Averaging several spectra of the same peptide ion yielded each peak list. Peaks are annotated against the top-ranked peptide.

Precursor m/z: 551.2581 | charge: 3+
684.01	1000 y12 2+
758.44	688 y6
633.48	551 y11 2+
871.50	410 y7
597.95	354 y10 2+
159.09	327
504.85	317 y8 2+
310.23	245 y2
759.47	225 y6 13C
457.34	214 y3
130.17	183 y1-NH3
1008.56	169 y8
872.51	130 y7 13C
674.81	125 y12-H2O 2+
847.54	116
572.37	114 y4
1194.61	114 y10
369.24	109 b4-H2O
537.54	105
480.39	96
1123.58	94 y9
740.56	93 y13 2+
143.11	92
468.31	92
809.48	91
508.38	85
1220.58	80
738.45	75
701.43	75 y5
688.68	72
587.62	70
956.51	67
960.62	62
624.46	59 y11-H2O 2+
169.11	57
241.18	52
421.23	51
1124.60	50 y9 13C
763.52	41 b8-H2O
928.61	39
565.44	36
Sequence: DGLTAADHLGEDFYK
Conf.: 99%
Could also be: none
Modifications: none
Elemental formula: C73H106N18O26
Bond coverage: 12 of 14
Stretches of unproven order: D1-G2, Y14-K15

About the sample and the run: Organism of origin: Zea mays. Spectra were acquired by HCD fragmentation. Fragment masses are of low resolution, good to about 0.5 m/z.